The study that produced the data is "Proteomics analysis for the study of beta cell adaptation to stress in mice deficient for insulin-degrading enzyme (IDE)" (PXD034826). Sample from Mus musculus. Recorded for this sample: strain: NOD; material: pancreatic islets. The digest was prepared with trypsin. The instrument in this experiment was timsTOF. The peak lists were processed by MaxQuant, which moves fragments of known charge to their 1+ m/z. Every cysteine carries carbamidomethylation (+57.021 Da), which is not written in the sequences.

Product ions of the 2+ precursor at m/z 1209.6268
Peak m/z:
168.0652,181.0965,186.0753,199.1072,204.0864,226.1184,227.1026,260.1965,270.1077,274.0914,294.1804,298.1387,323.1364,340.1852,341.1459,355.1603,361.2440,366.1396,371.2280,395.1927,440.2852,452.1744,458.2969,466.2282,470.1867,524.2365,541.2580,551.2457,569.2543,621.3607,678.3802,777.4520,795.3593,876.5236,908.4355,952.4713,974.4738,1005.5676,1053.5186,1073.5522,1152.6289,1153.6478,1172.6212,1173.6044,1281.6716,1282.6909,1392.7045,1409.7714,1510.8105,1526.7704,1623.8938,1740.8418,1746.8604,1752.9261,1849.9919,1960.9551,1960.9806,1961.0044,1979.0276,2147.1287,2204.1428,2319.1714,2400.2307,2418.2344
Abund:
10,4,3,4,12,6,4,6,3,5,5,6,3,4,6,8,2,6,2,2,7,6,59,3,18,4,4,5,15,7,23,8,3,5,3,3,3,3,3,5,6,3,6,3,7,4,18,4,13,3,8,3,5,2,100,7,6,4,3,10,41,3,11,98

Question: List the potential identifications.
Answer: VDGPAEPELTKEFEVVGYPTLK
Probability: 99%

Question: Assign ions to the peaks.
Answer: y2 (260.20); y3 (361.24); y4 (458.30); y5 (621.36); y6 (678.38); y7 (777.45); y8 (876.52); y9 (1005.57); y10 (1152.63); y11 (1281.67); y12 (1409.77); y13 (1510.81); y14 (1623.89); y15 (1752.93); y16 (1849.99); y17 (1979.03); y19 (2147.13); y20 (2204.14); y21 (2319.17); b6 (569.25); b8 (795.36); b9 (908.44); b18 (1960.96); y4-H2O (440.29); y17-H2O (1961.00); b6-H2O (551.25); a6 (541.26); p (2418.23); internal-PT-H2O (181.10); internal-PT (199.11); internal-GPA (226.12); internal-EP (227.10); internal-DGP (270.11); internal-PAE (298.14); internal-PEL (340.19); internal-DGPA (341.15); internal-GPAE (355.16); internal-PAEP (395.19); internal-PAEPE (524.24)